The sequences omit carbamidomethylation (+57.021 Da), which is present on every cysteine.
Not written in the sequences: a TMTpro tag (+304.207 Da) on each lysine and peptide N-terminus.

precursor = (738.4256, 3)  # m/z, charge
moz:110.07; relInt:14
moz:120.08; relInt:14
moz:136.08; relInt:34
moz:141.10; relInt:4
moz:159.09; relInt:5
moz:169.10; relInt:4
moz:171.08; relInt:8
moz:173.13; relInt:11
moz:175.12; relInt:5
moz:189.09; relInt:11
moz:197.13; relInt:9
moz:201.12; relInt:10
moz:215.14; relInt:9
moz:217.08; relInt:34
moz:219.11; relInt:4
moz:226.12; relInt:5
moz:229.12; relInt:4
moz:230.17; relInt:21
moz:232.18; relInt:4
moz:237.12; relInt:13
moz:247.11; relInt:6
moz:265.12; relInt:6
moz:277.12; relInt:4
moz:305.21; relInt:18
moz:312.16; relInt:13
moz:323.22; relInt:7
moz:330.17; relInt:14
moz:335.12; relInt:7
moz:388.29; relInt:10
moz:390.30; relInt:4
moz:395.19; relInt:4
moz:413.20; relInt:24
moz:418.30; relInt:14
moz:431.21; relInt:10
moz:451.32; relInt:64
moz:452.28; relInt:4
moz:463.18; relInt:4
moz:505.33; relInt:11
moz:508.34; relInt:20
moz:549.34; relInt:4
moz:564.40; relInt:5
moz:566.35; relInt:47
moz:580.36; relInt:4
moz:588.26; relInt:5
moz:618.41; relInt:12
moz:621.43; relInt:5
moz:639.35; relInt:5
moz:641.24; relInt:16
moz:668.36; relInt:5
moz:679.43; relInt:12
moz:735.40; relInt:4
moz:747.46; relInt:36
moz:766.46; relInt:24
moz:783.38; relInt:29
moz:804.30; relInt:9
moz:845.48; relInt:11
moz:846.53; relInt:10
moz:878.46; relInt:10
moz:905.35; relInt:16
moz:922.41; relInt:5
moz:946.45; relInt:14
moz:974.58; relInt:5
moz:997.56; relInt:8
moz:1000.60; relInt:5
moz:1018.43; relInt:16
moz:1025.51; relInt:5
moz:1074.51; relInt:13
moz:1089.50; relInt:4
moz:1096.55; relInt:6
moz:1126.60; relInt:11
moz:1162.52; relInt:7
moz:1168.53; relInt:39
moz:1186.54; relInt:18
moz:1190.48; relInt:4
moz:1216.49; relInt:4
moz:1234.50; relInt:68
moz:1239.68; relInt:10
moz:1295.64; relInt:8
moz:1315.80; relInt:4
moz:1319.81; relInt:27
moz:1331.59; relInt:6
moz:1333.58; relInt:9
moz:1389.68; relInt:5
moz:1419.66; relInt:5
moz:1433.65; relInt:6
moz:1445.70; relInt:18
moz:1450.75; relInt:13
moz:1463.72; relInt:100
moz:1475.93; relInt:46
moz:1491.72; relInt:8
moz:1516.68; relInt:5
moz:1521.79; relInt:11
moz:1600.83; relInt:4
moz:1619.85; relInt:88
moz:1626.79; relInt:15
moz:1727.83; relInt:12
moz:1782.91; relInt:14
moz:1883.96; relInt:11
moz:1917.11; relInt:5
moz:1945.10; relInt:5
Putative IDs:
1. ISLEVQLEQLRPFSHL: 90%
Modifications: only the fixed ones; Molecular formula: C95[13C]7H166N24[15N]2O28; Calculated monoisotopic mass: 2212.2540 Da; Backbone bonds with an ion: 9 of 15; Taxon: Mus musculus; Measured neutral mass: 2212.255 Da
Assignments:
997.56,y8
1126.60,y9
1239.68,y10
418.30,b1
505.33,b2
618.41,b3
747.46,b4
846.53,b5
974.58,b6
1945.10,b14
390.30,a1
1917.11,a14
110.07,H immonium
120.08,F immonium
305.21,whole tag
Likely co-fragmented peptide: FTDDYQLFEELGK (3+, m/z 738.39): y1 451.32, y2 508.34, y3 621.43, b3 668.36, b4 783.38, b5 946.45, b6 1074.51

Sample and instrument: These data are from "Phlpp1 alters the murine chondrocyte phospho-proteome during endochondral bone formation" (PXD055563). Organism(s): Mus musculus. Sample details: material: chondrocytes; extract: total protein (unenriched); fraction: 02. Proteins were subjected to digestion with trypsin. Recorded on Orbitrap Fusion Lumos.